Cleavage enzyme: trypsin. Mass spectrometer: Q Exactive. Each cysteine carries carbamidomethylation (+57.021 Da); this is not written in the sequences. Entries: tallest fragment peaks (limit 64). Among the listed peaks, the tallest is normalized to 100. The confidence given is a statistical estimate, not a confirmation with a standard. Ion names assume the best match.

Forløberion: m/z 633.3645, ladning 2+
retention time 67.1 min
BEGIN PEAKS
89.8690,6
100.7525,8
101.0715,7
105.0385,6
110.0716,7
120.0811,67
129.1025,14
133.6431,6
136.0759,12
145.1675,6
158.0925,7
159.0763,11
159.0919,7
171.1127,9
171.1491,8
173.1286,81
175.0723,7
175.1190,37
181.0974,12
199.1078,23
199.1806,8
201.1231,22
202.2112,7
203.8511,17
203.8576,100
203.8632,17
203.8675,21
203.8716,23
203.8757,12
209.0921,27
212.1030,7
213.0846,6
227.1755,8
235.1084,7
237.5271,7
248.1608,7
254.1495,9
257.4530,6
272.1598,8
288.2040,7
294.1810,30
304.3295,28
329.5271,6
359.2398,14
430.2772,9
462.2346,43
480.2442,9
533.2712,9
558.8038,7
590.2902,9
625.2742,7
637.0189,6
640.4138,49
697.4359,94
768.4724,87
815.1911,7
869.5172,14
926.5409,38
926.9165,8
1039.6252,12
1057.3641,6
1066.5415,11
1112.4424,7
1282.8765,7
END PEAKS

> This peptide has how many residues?
Length: 13 residues.

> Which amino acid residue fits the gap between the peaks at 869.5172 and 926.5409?
Gap 57.0237: glycine (G), residue mass 57.0215.

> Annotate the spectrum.
697.4359 is y7, 768.4724 is y8, 640.4138 is y6, 926.5409 is y10, 175.1190 is y1, 209.0921 is b2-H2O, 199.1078 is a2, 359.2398 is y3, 869.5172 is y9, 1039.6252 is y11, 480.2442 is b5-H2O, 254.1495 is LGT-H2O internal, 430.2772 is y4, 272.1598 is LGT internal, 158.0925 is y1-NH3

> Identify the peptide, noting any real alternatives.
1. EPLGTAGPLALAR	99%

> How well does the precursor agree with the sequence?
The calculated m/z comes out at 633.3642, for an error of +0.4 ppm.

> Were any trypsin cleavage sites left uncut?
No missed sites.

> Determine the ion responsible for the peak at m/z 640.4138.
Peak at m/z 640.4138, assigned y6: the last 6 residues (PLALAR), charge 1+.